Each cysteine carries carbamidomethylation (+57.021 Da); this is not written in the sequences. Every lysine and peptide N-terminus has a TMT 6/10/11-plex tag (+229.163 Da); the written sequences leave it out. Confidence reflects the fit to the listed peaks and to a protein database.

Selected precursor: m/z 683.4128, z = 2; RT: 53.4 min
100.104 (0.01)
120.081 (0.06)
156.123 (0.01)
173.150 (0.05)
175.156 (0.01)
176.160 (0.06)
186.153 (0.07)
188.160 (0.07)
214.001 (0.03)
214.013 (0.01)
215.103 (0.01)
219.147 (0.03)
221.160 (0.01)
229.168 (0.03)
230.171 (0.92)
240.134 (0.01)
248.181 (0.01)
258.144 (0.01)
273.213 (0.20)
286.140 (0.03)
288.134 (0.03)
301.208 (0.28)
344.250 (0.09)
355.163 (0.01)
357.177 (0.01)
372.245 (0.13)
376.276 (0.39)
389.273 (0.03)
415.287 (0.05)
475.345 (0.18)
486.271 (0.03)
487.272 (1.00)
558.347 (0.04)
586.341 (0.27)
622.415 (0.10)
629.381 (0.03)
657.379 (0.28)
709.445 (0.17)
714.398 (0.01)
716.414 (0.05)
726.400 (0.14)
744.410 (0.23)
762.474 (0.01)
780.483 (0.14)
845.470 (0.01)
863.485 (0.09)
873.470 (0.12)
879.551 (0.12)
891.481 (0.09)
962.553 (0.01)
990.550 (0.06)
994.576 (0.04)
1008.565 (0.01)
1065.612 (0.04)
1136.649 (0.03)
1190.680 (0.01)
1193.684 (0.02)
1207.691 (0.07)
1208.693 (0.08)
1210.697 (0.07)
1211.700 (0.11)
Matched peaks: 376.28 (y1 +K), 475.35 (y2 +V), 622.42 (y3 +F), 709.45 (y4 +S), 780.48 (y5 +A), 879.55 (y6 +V), 994.58 (y7 +D), 1065.61 (y8 +A), 301.21 (b1 +A), 372.25 (b2 +A), 487.27 (b3 +D), 586.34 (b4 +V), 657.38 (b5 +A), 744.41 (b6 +S), 891.48 (b7 +F), 990.55 (b8 +V), 762.47 (y5-H2O), 726.40 (b6-H2O), 873.47 (b7-H2O), 273.21 (a1), 344.25 (a2), 558.35 (a4), 629.38 (a5), 716.41 (a6), 863.49 (a7), 962.55 (a8), 215.10 (internal DV), 240.13 (internal VAS-H2O), 258.14 (internal VAS), 286.14 (internal ADV), 357.18 (internal ADVA), 120.08 (imm. F), 230.17 (intact tag)
Possible sequences:
- AADVASFVK, 0.99
Modifications: only the fixed ones | Formula: C57[13C]8H106N12[15N]2O17 | Calculated mass: 1364.8069 Da | Mass error: +3.0 ppm | Matched intensity: 85% | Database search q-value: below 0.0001

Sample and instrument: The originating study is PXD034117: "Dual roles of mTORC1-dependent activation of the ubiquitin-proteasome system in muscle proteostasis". The sample derives from Mus musculus. Experimental condition: material: skeletal muscle. Protein cleavage by trypsin. Spectra were acquired on Q Exactive HF.